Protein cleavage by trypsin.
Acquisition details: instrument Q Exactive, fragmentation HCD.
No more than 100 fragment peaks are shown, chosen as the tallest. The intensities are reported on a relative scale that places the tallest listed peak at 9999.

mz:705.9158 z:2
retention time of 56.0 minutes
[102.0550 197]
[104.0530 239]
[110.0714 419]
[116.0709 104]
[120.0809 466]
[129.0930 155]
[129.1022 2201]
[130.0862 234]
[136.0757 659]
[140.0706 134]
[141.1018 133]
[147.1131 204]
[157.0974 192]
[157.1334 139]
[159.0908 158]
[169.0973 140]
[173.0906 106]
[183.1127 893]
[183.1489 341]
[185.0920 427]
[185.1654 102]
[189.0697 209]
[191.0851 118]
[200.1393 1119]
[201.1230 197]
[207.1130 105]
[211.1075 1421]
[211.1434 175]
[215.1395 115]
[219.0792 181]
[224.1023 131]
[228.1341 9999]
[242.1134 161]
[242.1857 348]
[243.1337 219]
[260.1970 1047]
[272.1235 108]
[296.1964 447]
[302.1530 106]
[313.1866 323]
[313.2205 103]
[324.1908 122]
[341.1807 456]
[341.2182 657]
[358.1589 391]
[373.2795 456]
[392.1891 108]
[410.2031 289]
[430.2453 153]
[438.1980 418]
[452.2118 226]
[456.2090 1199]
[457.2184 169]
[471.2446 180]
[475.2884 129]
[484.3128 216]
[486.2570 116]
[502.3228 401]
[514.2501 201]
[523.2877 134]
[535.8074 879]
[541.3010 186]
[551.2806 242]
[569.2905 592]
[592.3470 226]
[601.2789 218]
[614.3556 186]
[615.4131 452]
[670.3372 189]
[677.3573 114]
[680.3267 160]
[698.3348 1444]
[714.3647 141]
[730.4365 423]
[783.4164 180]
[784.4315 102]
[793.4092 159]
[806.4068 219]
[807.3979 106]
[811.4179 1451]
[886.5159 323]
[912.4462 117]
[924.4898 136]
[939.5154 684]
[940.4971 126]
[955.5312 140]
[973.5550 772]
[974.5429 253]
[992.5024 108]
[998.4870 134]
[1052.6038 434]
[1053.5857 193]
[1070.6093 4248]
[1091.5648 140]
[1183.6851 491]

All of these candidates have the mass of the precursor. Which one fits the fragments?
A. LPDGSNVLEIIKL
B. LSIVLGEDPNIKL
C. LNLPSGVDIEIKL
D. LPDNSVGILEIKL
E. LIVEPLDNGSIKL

Best fit: C
Matched ions (b and y): 4 for A, 4 for B, 13 for C, 5 for D and 3 for E.

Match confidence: very strong
Annotation: 102.0550 -> E immonium, 129.1022 -> int(GV-CO), 157.0974 -> int(GV), 183.1489 -> int(LP-CO), 185.0920 -> int(PS), 200.1393 -> a2, 211.1075 -> b2-NH3, 211.1434 -> int(LP), 215.1395 -> int(IE-CO), 224.1023 -> int(PSG-H2O), 228.1341 -> b2, 242.1134 -> int(PSG), 242.1857 -> y2-H2O, 243.1337 -> int(IE), 260.1970 -> y2, 272.1235 -> int(GVD), 313.2205 -> a3, 324.1908 -> b3-NH3, 341.1807 -> int(PSGV), 341.2182 -> b3, 358.1589 -> int(DIE), 373.2795 -> y3, 456.2090 -> int(PSGVD), 471.2446 -> int(DIEI), 484.3128 -> y4-H2O, 502.3228 -> y4, 535.8074 -> y10 2+, 569.2905 -> int(PSGVDI), 592.3470 -> y11 2+, 615.4131 -> y5, 730.4365 -> y6, 886.5159 -> y8, 973.5550 -> y9, 1052.6038 -> y10-H2O, 1053.5857 -> y10-NH3, 1070.6093 -> y10, 1183.6851 -> y11